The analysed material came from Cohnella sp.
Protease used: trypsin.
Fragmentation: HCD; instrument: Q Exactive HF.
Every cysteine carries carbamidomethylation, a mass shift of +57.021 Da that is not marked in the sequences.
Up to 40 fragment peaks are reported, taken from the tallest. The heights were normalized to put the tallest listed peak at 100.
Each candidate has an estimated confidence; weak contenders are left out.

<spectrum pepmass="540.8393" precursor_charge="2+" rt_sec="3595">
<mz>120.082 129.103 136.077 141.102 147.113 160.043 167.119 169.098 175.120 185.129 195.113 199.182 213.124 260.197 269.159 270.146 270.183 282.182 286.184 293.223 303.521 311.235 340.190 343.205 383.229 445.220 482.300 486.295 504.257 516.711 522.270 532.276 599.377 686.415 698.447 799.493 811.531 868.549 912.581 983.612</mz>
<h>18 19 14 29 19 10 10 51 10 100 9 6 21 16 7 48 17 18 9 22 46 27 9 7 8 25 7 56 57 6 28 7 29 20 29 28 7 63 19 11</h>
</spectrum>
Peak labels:
  147.113 y_1 +K
  260.197 y_2 +L
  599.377 y_5 +PEL
  686.415 y_6 +S
  799.493 y_7 +L
  912.581 y_8 +I
  983.612 y_9 +A
  169.098 b_2 +PA
  282.182 b_3 +I
  482.300 b_5 +LS
  129.103 y_1-H2O
  141.102 a_2
  340.190 internal PEL
First choice: PAILSPELLK
Reliability: secure
Other contenders: none
Theoretical neutral mass: 1079.6590 Da | Precursor mass error: +4.6 ppm | Share of listed intensity explained: 29% | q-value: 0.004 | Protein match: RbsD/FucU domain-containing protein (KB449_25410, A0ABT6TNC4) | Residues: 6-15 | Observed mass: 1079.664 Da